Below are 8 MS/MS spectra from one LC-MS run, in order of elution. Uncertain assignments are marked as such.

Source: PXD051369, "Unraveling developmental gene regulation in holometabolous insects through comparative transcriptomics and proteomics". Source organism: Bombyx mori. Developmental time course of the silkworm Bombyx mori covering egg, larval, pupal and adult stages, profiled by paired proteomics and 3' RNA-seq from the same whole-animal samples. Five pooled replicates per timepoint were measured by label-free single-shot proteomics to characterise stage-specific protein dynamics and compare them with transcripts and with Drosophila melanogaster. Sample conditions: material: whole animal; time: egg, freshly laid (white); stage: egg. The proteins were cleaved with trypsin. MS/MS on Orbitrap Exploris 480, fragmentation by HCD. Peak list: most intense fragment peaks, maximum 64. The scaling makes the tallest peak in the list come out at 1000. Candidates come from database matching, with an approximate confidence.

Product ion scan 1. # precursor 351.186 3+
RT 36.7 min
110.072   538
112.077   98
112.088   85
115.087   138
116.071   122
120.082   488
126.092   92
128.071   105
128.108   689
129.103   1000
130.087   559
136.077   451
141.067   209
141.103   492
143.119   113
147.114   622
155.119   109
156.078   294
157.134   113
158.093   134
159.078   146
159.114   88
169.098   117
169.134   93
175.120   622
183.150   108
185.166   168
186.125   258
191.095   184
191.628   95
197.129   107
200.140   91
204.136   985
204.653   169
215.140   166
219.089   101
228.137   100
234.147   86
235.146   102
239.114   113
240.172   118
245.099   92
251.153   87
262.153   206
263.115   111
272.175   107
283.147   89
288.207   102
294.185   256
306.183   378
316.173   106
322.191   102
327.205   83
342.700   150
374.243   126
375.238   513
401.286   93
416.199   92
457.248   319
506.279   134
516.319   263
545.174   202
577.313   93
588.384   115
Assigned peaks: y1 +R at 175.12, y2 +S at 262.15, y3 +L at 375.24, y4 +M at 506.28, y5 +A at 577.31, b3 +KTP at 327.21, y1-NH3 at 158.09, Imm-R-NH3 at 112.09
Suggested sequence: KTPM[Oxidation]AMLSR via the M+1 peak
Certainty: 75%

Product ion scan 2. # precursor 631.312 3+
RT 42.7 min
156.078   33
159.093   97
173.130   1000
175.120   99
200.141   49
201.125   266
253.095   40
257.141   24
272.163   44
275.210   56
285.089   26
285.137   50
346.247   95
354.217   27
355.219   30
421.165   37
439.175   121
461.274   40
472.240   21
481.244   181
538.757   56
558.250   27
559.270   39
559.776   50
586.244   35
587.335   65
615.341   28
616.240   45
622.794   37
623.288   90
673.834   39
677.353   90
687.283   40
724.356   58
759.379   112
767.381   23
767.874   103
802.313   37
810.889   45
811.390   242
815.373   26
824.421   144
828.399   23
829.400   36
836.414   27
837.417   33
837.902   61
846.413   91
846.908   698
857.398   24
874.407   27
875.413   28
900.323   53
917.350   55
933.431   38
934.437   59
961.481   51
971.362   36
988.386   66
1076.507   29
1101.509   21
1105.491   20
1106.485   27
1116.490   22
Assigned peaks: y1 +R at 175.12, y5 at 587.34, y7 +GD at 759.38, y8 +N[Deamidated] at 874.41, y10^2+ +SR at 559.27, y14^2+ at 767.38, y15^2+ +S at 810.89, y16^2+ +A at 846.41, b2 +SI at 201.13, b3 +A at 272.16, y16-NH3^2+ at 837.90, b16-NH3^2+ at 815.37, a2 at 173.13, y10^2+ iso1 at 559.78, y8 iso1 at 875.41
Suggested sequence: SIASSTVESRN[Deamidated]GDNNIAR
Certainty: 90%
Chemical formula: C74H126N26O32
Theoretical neutral mass: 1890.9031 Da
Intensity explained: 37%

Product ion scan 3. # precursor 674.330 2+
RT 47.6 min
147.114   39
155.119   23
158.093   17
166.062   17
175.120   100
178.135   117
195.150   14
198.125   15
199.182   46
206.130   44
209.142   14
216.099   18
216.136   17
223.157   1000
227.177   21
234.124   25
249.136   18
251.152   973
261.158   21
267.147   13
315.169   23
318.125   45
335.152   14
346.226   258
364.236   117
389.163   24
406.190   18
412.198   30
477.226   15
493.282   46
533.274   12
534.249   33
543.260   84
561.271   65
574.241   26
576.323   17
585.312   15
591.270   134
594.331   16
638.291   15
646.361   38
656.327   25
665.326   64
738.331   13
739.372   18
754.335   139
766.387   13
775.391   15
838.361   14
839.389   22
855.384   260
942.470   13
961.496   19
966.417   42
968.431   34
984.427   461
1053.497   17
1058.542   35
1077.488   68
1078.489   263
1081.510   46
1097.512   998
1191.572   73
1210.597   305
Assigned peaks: -
Suggested sequence: no confident match

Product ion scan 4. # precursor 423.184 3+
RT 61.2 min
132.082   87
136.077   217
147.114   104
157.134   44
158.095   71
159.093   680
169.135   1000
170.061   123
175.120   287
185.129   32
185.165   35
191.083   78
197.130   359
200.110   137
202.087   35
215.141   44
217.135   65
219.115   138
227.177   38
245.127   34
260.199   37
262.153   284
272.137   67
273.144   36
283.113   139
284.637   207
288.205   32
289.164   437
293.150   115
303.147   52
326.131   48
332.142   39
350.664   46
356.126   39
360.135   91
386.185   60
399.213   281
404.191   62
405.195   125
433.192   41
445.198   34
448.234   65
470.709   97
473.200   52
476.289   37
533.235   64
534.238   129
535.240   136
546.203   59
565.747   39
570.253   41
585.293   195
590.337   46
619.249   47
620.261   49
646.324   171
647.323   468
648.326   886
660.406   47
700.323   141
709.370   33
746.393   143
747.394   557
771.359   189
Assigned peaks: y1 +R at 175.12, y2 +S at 262.15, y3 +H at 399.21, y3^2+ at 200.11, y4 +W at 585.29, y4^2+ at 293.15, y5 +D at 700.32, y5^2+ at 350.66, y6 +A at 771.36, y6^2+ at 386.19, y1-NH3 at 158.10, y2-NH3 at 245.13, y4-NH3^2+ at 284.64, y7-NH3^2+ at 470.71, b3-CH4SO at 433.19, a2 at 283.11, Imm-Y at 136.08, Imm-W at 159.09
Suggested sequence: M[Oxidation]YWADWHSR
Certainty: 55%
Next best: MYW[Oxidation]ADWHSR (45%)

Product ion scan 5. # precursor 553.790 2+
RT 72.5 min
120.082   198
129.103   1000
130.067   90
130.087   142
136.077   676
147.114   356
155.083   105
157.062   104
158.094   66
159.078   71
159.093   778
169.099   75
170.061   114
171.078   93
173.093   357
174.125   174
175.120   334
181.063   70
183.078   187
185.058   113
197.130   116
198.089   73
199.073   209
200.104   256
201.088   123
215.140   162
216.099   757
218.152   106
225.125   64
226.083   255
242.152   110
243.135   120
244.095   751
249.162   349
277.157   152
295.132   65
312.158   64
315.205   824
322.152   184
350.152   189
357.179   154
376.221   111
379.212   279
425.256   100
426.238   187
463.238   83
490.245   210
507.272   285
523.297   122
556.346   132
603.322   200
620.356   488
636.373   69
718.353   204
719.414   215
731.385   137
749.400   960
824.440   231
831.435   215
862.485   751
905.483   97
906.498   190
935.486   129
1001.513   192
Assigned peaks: y1 +R at 175.12, y3 +GF at 379.21, y4 +Q at 507.27, y5 +L at 620.36, y6 +E at 749.40, y7 +I at 862.49, b2 +NE at 244.10, b3 +I at 357.18, y1-NH3 at 158.09, y4-NH3 at 490.25, y6-H2O at 731.39, b2-H2O at 226.08, a2 at 216.10, Imm-F at 120.08
Suggested sequence: NEIELQGFR via the M+1 peak
Certainty: 99%
Chemical formula: C48H76N14O16
Theoretical neutral mass: 1104.5564 Da
Intensity explained: 36%

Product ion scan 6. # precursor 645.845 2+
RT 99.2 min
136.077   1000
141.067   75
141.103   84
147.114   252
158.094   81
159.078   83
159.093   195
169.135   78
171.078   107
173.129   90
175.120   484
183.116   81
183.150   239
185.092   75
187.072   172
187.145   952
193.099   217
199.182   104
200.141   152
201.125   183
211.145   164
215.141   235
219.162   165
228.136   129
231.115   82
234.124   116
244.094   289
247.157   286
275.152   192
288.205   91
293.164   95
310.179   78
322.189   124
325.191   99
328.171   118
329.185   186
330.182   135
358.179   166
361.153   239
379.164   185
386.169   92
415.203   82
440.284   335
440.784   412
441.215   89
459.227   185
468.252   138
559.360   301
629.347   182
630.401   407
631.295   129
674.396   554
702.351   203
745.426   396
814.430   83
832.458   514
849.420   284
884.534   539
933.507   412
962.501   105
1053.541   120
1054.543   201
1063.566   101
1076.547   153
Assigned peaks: y1 +R at 175.12, y2 +I at 288.21, y5 +GTI at 559.36, y6 +A at 630.40, y7 +D at 745.43, y8 +S at 832.46, y9 +T at 933.51, b3 +Q[Ammonia-loss]FV at 358.18, b4 +T at 459.23, y1-NH3 at 158.09, b4-H2O at 441.22, a2 at 231.12, a3 at 330.18, internal DAG at 244.09
Suggested sequence: Q[Ammonia-loss]FVTSDAGTIIR
Certainty: 40%

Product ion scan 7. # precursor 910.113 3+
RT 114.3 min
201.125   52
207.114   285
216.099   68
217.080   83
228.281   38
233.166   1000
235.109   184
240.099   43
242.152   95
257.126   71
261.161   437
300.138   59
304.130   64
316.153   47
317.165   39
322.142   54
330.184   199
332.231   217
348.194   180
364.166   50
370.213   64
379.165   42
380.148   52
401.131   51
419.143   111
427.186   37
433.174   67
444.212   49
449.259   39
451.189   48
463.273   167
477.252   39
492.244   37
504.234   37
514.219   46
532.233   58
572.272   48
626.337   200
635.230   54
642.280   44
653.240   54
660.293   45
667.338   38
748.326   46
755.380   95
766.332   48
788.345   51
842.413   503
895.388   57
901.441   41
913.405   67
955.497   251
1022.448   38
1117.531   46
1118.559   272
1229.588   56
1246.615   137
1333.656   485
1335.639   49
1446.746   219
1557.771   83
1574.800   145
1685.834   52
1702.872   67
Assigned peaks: y2 +K[Carbamidomethyl]K at 332.23, y3 +M at 463.27, y4 +Y at 626.34, y5 +E at 755.38, y6 +S at 842.41, y7 +I at 955.50, y8 +Y at 1118.56, y9 +Q at 1246.62, y10 +S at 1333.66, y11 +L at 1446.75, y12 +Q at 1574.80, y13 +Q at 1702.87, b2 +LF at 261.16, b3 +S at 348.19, b8 at 913.41, y9-NH3 at 1229.59, y12-NH3 at 1557.77, y13-NH3 at 1685.83, b3-H2O at 330.18, b4-H2O at 477.25, b8-H2O at 895.39, a2 at 233.17, internal LS at 201.13, internal FS-CO at 207.11, internal SQ at 216.10, internal FS at 235.11, internal LQ at 242.15, internal QQ at 257.13, internal SFS-H2O at 304.13, internal SDL at 316.15, internal MK[Carbamidomethyl] at 317.17, internal SFS at 322.14, internal LQQ at 370.21, internal SQY at 379.17, internal SEY at 380.15, internal SESD at 419.14, internal SDLQ at 444.21, internal SFSE at 451.19
Suggested sequence: LFSFSESDLQQLSQYISEYMK[Carbamidomethyl]K
Certainty: 70%

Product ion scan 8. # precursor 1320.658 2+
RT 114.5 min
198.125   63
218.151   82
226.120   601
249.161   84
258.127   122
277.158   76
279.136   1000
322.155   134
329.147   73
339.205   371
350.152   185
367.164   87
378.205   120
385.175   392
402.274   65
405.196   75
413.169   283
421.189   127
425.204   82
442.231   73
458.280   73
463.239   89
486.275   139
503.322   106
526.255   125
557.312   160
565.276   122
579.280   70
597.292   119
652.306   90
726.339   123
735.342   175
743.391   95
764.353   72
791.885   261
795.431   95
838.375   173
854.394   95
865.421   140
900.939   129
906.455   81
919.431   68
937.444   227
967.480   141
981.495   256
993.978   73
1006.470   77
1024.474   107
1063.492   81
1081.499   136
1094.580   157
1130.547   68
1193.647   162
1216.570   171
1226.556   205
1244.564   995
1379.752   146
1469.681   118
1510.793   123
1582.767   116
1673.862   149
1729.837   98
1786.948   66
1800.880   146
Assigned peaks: y2 +AK at 218.15, y4 +AI at 402.27, y5 +T at 503.32, y7 +YE at 795.43, y9 +GE at 981.50, y10 +I at 1094.58, y11 +V at 1193.65, y13 +SV at 1379.75, y14 +M at 1510.79, y15 +Y at 1673.86, y16 +L at 1786.95, b4 at 413.17, b5 +L at 526.26, b6 +A at 597.29, b7 +E at 726.34, b8 +Q at 854.39, b9 +L at 967.48, b10 +Y at 1130.55, y8-H2O at 906.46, b6-H2O at 579.28, b11-NH3 at 1244.56, a4 at 385.18, internal AEQ at 329.15, internal D[Dehydrated]DVL at 425.20, internal LAEQ at 442.23
Suggested sequence: TD[Dehydrated]DVLAEQLYMSVVIGEYETAIAK
Certainty: 35%
Next best: TDD[Dehydrated]VLAEQLYMSVVIGEYETAIAK (35%); T[Dehydrated]DDVLAEQLYMSVVIGEYETAIAK (20%)